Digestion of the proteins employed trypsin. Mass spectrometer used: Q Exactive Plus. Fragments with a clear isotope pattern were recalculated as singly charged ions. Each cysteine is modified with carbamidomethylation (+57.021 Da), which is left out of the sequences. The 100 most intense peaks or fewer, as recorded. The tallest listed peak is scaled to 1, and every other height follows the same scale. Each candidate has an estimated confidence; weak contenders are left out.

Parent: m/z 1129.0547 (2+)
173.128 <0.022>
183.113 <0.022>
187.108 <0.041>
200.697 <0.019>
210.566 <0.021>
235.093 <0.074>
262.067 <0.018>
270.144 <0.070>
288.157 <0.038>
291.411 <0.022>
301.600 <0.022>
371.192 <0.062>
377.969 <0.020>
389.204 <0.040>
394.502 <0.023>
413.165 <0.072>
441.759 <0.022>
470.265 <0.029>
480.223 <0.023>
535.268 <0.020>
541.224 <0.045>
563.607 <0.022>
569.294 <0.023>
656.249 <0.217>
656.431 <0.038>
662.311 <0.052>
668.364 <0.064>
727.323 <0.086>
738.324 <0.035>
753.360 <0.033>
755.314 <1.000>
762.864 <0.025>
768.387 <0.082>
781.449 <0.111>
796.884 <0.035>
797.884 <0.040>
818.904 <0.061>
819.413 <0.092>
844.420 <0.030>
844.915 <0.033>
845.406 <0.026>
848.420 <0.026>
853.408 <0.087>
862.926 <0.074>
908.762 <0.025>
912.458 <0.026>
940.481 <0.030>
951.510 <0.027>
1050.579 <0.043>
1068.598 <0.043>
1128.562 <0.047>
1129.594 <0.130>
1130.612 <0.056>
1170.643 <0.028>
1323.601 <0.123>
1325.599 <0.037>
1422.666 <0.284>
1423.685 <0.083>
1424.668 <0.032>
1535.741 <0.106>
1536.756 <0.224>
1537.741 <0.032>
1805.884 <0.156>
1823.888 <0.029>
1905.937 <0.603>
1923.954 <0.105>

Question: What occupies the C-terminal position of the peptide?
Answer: E, that is, glutamate.

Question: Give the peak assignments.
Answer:
y2 235.093
b4 413.165
b5 541.224
b6 656.249
b7 755.314
b12 1323.601
b12²⁺ 662.311
b13 1422.666
b14 1535.741
b14²⁺ 768.387
b15²⁺ 818.904
b18 1923.954
b16-H2O²⁺ 853.408
b17-NH3 1805.884
b18-H2O 1905.937
a7 727.323
internal SV 187.108
internal TSV-H2O 270.144
internal TSV 288.157
internal TSVT 389.204
internal HQDV 480.223
internal PKEDV 569.294
internal PKEDVV 668.364
b15²⁺ isotope 819.413

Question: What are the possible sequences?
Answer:
* SGMHQDVPKEDVVITSVTVSE [0.99]

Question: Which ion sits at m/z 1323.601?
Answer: At m/z 1323.601: b12, corresponding to the first 12 residues (SGMHQDVPKEDV), charge 1+.